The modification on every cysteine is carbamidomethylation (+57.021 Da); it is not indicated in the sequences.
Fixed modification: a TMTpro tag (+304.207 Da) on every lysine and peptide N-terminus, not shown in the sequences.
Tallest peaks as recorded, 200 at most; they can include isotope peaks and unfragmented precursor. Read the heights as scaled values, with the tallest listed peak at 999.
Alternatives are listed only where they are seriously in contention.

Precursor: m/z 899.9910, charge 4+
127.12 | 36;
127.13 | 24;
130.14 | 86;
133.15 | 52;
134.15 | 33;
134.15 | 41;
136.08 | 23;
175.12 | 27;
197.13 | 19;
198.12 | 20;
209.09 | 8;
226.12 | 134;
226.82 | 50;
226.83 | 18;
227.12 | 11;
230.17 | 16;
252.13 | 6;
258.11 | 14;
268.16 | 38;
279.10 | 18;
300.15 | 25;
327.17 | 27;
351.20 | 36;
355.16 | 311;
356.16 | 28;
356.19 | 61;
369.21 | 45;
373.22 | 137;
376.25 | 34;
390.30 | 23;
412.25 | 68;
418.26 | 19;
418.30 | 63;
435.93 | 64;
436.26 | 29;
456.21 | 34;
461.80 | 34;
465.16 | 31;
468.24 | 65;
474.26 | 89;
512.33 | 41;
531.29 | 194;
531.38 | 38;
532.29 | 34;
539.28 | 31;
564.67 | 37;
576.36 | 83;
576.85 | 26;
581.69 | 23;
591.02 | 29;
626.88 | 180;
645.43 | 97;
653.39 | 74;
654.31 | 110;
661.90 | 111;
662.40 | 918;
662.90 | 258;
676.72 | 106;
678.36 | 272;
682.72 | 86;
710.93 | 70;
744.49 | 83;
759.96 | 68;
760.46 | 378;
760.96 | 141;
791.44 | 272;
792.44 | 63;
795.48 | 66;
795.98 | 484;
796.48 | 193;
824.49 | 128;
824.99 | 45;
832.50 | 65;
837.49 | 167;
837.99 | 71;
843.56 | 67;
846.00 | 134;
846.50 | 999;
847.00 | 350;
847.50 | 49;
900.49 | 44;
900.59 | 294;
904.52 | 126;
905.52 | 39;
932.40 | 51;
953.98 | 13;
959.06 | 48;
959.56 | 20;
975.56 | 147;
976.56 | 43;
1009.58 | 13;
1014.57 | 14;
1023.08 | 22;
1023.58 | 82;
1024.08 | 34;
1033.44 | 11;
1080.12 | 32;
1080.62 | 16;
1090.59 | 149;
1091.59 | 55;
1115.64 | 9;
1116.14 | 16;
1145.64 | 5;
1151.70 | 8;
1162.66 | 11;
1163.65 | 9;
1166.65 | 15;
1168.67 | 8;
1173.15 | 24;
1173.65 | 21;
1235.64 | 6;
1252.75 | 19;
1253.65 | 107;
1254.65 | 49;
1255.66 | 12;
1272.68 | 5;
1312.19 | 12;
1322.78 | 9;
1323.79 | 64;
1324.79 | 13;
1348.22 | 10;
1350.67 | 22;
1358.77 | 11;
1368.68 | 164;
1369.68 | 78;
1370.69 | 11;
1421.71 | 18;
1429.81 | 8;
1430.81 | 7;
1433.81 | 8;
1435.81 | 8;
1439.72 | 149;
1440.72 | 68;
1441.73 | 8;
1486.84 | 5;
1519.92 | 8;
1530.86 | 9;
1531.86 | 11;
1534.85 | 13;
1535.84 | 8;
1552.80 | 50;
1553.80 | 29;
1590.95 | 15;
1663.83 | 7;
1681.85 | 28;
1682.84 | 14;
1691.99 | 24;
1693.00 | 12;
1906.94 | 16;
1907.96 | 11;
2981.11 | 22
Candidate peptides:
1) AGGKTQTAPVATPQELANYDAIIFGTPTR 99%
Formula: C148[13C]14H260N38[15N]4O49
Explained intensity: 73%
Cleavages seen: 24 of 28
Observed mass: 3595.935 Da
Order taken from the database: G2-K4, P13-Q14, P27-T28
Identified fragments: 175.12 -> y1, 373.22 -> y3, 474.26 -> y4, 531.29 -> y5, 678.36 -> y6, 791.44 -> y7, 904.52 -> y8, 975.56 -> y9, 1090.59 -> y10, 1253.65 -> y11, 376.25 -> b1, 461.80 -> b4++, 512.33 -> b5++, 1151.70 -> b6, 576.36 -> b6++, 1252.75 -> b7, 626.88 -> b7++, 1323.79 -> b8, 662.40 -> b8++, 710.93 -> b9++, 1519.92 -> b10, 760.46 -> b10++, 1590.95 -> b11, 795.98 -> b11++, 1691.99 -> b12, 846.50 -> b12++, 959.06 -> b14++, 1023.58 -> b15++, 1080.12 -> b16++, 1115.64 -> b17++, 356.19 -> y3-NH3, 1235.64 -> y11-H2O, 1350.67 -> y12-NH3, 1421.71 -> y13-NH3, 1663.83 -> y15-NH3, 653.39 -> b8-H2O++, 837.49 -> b12-H2O++, 1014.57 -> b15-H2O++, 197.13 -> internal PV, 198.12 -> internal PQ-CO, 226.12 -> internal PQ, 258.11 -> internal QE, 268.16 -> internal APV, 279.10 -> internal YD, 300.15 -> internal DAI, 327.17 -> internal TPQ, 355.16 -> internal PQE, 369.21 -> internal TAPV, 456.21 -> internal TPQE, 468.24 -> internal PQEL, 539.28 -> internal PQELA, 136.08 -> immonium Y, 127.12 -> tag reporter, 127.13 -> tag reporter, 130.14 -> tag reporter, 133.15 -> tag reporter, 134.15 -> tag reporter, 134.15 -> tag reporter, 227.12 -> internal PQ iso1, 356.16 -> internal PQE iso1, 532.29 -> y5 iso1, 576.85 -> b6++ iso1, 662.90 -> b8++ iso1, 760.96 -> b10++ iso1, 792.44 -> y7 iso1, 796.48 -> b11++ iso1, 837.99 -> b12-H2O++ iso1, 847.00 -> b12++ iso1, 847.50 -> b12++ iso2, 905.52 -> y8 iso1, 959.56 -> b14++ iso1, 976.56 -> y9 iso1, 1024.08 -> b15++ iso1, 1080.62 -> b16++ iso1, 1091.59 -> y10 iso1, 1116.14 -> b17++ iso1, 1254.65 -> y11 iso1, 1255.66 -> y11 iso2, 1324.79 -> b8 iso1, 1693.00 -> b12 iso1

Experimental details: enzyme=trypsin. Instrument for these spectra: Orbitrap Fusion Lumos.